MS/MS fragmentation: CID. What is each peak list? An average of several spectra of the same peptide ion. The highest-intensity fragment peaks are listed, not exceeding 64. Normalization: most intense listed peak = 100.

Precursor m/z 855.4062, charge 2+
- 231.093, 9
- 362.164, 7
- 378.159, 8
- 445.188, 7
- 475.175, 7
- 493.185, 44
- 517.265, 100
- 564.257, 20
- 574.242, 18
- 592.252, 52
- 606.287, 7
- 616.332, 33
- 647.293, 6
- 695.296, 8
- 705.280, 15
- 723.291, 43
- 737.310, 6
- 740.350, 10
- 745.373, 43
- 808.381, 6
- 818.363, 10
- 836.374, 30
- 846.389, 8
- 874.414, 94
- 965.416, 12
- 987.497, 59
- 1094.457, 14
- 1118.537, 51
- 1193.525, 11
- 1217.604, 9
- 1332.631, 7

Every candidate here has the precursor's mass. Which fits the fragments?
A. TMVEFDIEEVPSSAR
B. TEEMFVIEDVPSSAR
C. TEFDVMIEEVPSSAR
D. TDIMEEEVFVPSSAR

Candidate C: TEFDVMIEEVPSSAR. The number of matched b and y ions is 10 for A, 7 for B, 18 for C and 4 for D.

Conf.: very strong, 99%
Peak assignments: 517.27 -> y5, 874.41 -> y8, 987.50 -> y9, 592.25 -> b5, 1118.54 -> y10, 493.19 -> b4, 745.37 -> y7, 723.29 -> b6, 616.33 -> y6, 836.37 -> b7, 564.26 -> a5, 574.24 -> b5-H2O, 705.28 -> b6-H2O, 1094.46 -> b9, 965.42 -> b8, 1193.53 -> b10, 740.35 -> y13^2+, 818.36 -> b7-H2O, 231.09 -> b2, 1217.60 -> y11, 378.16 -> b3, 695.30 -> a6, 846.39 -> prec-H2O^2+, 362.16 -> internal-FDV, 475.18 -> b4-H2O, 1332.63 -> y12, 808.38 -> a7